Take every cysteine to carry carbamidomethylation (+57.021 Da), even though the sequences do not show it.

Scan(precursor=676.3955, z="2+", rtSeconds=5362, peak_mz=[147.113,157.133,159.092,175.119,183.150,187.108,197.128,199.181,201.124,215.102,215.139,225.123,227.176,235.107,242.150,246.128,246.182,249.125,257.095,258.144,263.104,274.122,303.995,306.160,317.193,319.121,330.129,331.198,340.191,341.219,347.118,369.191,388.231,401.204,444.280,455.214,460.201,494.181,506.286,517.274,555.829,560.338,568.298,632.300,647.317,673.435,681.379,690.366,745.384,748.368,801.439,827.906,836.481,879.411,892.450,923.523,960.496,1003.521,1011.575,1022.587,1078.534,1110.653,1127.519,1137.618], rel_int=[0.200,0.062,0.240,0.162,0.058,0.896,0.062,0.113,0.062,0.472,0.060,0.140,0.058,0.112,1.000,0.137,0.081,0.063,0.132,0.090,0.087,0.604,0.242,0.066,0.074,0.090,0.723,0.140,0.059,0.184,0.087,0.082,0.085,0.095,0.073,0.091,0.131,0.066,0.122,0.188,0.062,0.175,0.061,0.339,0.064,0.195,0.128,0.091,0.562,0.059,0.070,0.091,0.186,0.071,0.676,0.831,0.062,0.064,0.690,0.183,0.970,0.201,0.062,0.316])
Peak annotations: 147.113 = y1 +K | 331.198 = y3 +PS | 444.280 = y4 +L | 801.439 = y7 +EDI | 1011.575 = y9 +PI | 506.286 = y9^2 | 1110.653 = y10 +V | 555.829 = y10^2 | 242.150 = b2 +IQ | 341.219 = b3 +V | 225.123 = b2-NH3 | 455.214 = internal PIED | 568.298 = internal PIEDI | 681.379 = internal PIEDIL
Candidates: {"IQVPIEDILPSK": 0.99}
Elemental formula: C62H106N14O19
Precursor mass error: +0.4 ppm
Intensity explained: 23%
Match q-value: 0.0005
Source protein: Oxidation resistance protein 1 (NCOA7, F1MP72)
Measured neutral mass: 1350.776 Da
Probable co-eluting peptide: LCWFLDEAAAR, charge 2, m/z 676.33; its peaks: 175.119 = y1 | 274.122 = b2 | 317.193 = y3 | 388.231 = y4 | 460.201 = b3 | 517.274 = y5 | 632.300 = y6 | 745.384 = y7 | 892.450 = y8 | 1078.534 = y9

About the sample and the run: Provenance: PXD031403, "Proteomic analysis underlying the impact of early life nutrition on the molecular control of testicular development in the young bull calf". Source species: Bos taurus. Recorded for this sample: material: testes parenchyma. Peptides were generated by digestion with trypsin. The instrument in this experiment was Q Exactive; ions were fragmented by HCD.